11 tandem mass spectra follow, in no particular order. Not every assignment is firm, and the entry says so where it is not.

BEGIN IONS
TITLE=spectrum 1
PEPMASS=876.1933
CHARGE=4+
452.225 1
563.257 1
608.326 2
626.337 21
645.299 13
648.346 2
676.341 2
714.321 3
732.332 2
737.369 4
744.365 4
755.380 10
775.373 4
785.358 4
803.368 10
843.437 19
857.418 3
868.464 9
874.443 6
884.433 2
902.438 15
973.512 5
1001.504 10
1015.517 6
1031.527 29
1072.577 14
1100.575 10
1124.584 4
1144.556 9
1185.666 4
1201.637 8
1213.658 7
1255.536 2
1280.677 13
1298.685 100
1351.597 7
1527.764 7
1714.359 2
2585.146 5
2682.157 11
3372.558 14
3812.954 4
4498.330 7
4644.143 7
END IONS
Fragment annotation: y6 (626.34), y7 +E (755.38), y8 +I (868.46), y9 +Y (1031.53), y11 +GI (1201.64), y12 +P (1298.69), b7 (843.44), b9 +SA (1001.50), b10 +V (1100.58), b11 +L (1213.66), y6-H2O (608.33), y7-H2O (737.37), y12-H2O (1280.68), a9 (973.51), a10 (1072.58), a11 (1185.67), internal PERFD (645.30), internal PERFDS (732.33)
Leading candidate: VVPERFDSAVLEEGMVTTNEPGIYIEGSHGIR
Confidence: probable
Competing matches: nothing close
Modifications: none
Calculated mass: 3500.7246 Da
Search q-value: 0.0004
Residues the ladder does not order: V1-D7, S8-A9, E12-E20, G22-I23, G27-R32

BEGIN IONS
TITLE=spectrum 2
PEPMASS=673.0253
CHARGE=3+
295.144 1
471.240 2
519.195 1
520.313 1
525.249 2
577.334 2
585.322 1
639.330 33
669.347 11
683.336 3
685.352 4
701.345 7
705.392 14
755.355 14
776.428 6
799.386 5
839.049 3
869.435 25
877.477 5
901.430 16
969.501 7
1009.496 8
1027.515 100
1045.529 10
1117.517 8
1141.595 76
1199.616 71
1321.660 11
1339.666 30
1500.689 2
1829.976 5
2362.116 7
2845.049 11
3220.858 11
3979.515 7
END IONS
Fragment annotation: y4 (520.31), y5 +G (577.33), y7 +GA (705.39), y8 +A (776.43), y9 +T (877.48), b13(2+) (685.35), b9-H2O (1009.50)
Leading candidate: ENVKDNDLVITAGAGPIYK
Confidence: probable
Competing matches: nothing close
Modifications: none
Calculated mass: 2016.0528 Da
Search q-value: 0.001
Residues the ladder does not order: E1-I10, P16-K19

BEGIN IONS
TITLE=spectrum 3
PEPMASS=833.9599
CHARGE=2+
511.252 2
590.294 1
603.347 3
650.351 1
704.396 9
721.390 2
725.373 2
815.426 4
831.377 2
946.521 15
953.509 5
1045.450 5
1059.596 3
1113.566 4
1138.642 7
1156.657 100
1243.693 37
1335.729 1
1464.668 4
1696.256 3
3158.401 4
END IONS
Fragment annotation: y6 (603.35), y7 +T (704.40), y9 +LE (946.52), y10 +L (1059.60), y11 +P (1156.66), y12 +S (1243.69), b5 (511.25), b7 +PL (721.39), y8-H2O (815.43), y11-H2O (1138.64), b6-H2O (590.29)
Leading candidate: [Gln->pyro-Glu]-QAIQSPLLETSIQGAK
Confidence: probable
Competing matches: nothing close
Modifications: cyclisation to pyroglutamate on the N-terminus
Calculated mass: 1665.8938 Da
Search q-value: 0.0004
Residues the ladder does not order: Q1-Q4, L8-E9, S11-K16

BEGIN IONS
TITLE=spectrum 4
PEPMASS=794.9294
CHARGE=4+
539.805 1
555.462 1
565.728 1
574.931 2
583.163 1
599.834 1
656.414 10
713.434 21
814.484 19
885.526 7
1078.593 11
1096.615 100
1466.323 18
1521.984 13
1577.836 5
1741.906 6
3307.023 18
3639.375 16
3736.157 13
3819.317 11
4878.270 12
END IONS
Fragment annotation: y6 (656.41), y7 +G (713.43), y8 +T (814.48), y9 +A (885.53), y11 +PN (1096.62), b15 (1577.84), y11-H2O(2+) (539.81)
Leading candidate: DKTGGQIVITHEIANYPGSVPNATGPSLIAR
Confidence: possible
Competing matches: nothing close

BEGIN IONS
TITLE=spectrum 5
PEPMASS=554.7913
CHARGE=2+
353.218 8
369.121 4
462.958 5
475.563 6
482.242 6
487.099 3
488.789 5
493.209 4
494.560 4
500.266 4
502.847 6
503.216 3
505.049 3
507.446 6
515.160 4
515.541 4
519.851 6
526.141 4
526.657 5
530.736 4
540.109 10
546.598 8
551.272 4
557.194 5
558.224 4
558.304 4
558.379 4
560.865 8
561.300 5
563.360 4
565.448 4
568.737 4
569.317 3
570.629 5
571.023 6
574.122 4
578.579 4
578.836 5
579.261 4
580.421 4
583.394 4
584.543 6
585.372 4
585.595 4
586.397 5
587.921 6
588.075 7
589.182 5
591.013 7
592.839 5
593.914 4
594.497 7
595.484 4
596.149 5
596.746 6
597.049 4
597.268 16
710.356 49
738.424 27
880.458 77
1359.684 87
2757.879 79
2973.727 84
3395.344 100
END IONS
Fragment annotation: y4 (482.24), y5 +D (597.27), y6 +I (710.36), y8 +GI (880.46), y5-H2O (579.26)
Leading candidate: IDGIIDGMKF
Confidence: probable
Competing matches: nothing close
Modifications: none
Calculated mass: 1107.5634 Da
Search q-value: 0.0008
Residues the ladder does not order: I1-D2, G3-I4, G7-F10

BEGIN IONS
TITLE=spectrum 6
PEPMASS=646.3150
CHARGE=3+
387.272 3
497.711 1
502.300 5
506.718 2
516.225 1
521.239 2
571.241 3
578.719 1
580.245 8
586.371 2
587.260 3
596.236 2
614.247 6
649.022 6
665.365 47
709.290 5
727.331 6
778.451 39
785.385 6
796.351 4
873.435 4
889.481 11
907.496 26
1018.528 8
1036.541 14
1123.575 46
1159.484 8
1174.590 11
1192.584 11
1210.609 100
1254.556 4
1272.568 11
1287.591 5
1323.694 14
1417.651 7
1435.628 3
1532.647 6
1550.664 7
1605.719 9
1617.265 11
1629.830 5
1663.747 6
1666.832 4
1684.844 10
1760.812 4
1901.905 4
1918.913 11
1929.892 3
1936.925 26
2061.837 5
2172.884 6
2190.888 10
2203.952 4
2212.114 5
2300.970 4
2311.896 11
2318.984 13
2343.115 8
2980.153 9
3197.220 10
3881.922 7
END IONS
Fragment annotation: y3 +LVR (387.27), y4 +D (502.30), y5 +Y (665.37), y6 +I (778.45), y7 +E (907.50), y8 +E (1036.54), y9 +S (1123.58), y10 +S (1210.61), y11 +L (1323.69), y14 +HSH (1684.84), b5 (614.25), b6 +L (727.33), b10 (1159.48), b10(2+) (580.25), b11 +I (1272.57), b12 +Y (1435.63), b13 +D (1550.66), b14 +L (1663.75), y7-H2O (889.48), y8-H2O (1018.53), y10-H2O (1192.58), y14-H2O (1666.83), b5-H2O (596.24), b7-H2O (796.35), b9-H2O(2+) (506.72), b10-H2O(2+) (571.24), b11-H2O (1254.56), b13-H2O (1532.65), parent (1936.93)
Leading candidate: HDHSHLSSEEIYDLVR
Confidence: confident
Competing matches: nothing close
Modifications: none
Calculated mass: 1935.9075 Da
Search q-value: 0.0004
Residues the ladder does not order: H1-D2, H3-H5, V15-R16

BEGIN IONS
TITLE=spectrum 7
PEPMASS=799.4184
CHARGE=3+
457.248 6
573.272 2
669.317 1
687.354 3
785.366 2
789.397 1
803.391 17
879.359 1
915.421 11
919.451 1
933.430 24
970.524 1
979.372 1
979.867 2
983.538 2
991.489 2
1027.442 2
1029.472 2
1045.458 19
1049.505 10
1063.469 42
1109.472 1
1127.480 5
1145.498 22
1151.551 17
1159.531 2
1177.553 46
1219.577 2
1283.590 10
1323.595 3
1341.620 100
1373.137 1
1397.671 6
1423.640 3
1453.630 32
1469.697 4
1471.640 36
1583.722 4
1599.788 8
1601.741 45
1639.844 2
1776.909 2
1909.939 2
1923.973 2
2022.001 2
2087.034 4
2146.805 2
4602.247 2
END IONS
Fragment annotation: y9 (983.54), y16 (1639.84), y17 +H (1776.91), y18 +F (1923.97), y19 +Y (2087.03), b8 (970.52)
Leading candidate: LPVYFHGRPGGMTPTPAEIVEK
Confidence: probable
Competing matches: nothing close
Modifications: none
Calculated mass: 2395.2358 Da
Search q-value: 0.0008
Residues the ladder does not order: L1-V3, G7-R8, P9-T13, P14-K22

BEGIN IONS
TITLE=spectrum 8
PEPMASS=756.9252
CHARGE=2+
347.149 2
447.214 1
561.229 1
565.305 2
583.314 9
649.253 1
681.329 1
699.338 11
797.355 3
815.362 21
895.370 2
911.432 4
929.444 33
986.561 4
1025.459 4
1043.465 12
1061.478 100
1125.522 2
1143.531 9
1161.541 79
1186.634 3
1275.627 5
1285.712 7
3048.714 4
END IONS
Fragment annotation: y10 (986.56), y12 +EA (1186.63), y13 +V (1285.71)
Leading candidate: QVVEAGGLAIIGTER
Confidence: possible
Competing matches: nothing close

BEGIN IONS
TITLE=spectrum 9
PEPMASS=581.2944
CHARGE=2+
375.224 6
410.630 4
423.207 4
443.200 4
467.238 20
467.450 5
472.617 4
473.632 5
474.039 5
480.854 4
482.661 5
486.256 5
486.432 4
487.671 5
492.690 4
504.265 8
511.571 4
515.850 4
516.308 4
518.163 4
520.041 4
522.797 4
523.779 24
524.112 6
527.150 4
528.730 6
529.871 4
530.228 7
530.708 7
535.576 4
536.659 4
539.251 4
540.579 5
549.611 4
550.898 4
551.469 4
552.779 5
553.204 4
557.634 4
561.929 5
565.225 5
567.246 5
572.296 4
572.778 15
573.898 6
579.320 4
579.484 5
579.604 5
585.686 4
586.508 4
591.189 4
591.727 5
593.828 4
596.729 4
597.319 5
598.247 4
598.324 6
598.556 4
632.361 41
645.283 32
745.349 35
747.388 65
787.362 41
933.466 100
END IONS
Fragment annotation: y3 +VEK (375.22), y4 +E (504.27), y5 +K (632.36), y6 +D (747.39), y7 +W (933.47), y7(2+) (467.24), y8(2+) +I (523.78), b4 (530.23), b6 +KE (787.36), y4-H2O (486.26), parent-NH3(2+) (572.78)
Leading candidate: DIWDKEVEK
Confidence: confident
Competing matches: nothing close
Modifications: none
Calculated mass: 1160.5714 Da
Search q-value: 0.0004
Residues the ladder does not order: V7-K9

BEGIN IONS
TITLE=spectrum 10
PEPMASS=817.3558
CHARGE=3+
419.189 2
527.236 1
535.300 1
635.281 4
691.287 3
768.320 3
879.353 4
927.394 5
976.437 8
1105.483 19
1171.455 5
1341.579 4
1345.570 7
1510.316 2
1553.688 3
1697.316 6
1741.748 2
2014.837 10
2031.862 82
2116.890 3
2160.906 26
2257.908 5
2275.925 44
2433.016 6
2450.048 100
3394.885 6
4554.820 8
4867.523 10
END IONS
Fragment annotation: y3 +EDR (419.19), y6 +AYD (768.32), y8(2+) +RE (527.24), y10 +YE (1345.57), y16 (2116.89), b5 (691.29), b7 +RE (976.44), b8 +E (1105.48), b11 +YER (1553.69), b15 (2031.86), b16 +E (2160.91), b17 +D (2275.93), y7-H2O (879.35), y13-H2O (1741.75), b15-NH3 (2014.84), b17-H2O (2257.91), parent (2450.05)
Leading candidate: WFQNDREEYEREAYDEDR
Confidence: confident
Competing matches: nothing close
Modifications: none
Calculated mass: 2449.0207 Da
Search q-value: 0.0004
Residues the ladder does not order: W1-F2, Q3-D5, R6-E7, Y9-E10, A13-D15

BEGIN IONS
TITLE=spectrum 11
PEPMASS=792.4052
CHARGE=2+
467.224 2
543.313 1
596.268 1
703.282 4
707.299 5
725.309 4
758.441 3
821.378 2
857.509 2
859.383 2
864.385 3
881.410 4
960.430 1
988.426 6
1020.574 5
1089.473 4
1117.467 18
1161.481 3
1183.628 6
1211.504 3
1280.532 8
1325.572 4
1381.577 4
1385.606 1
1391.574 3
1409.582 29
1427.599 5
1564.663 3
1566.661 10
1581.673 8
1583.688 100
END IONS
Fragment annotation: y5 (543.31), y7 +SK (758.44), y8 +V (857.51), y9 +Y (1020.57), y10 +Y (1183.63)
Leading candidate: GDEVYYVSKPLADK
Confidence: probable
Competing matches: nothing close
Modifications: none
Calculated mass: 1582.7879 Da
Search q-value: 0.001
Residues the ladder does not order: G1-V4, S8-K9, P10-K14

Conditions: Sample origin: Clostridioides difficile 630. The study compares the proteomes of Peptoclostridium difficile vegetative cells and spores. 15N-labelled vegetative cells are mixed with unlabelled spores for relative quantification of proteins shared or specific to each cell form. Experimental condition: strain: 630; method: 15N metabolic labelling; ZIC-HILIC fractionation; nanoLC FT-ICR MS/MS. The digesting enzyme was trypsin.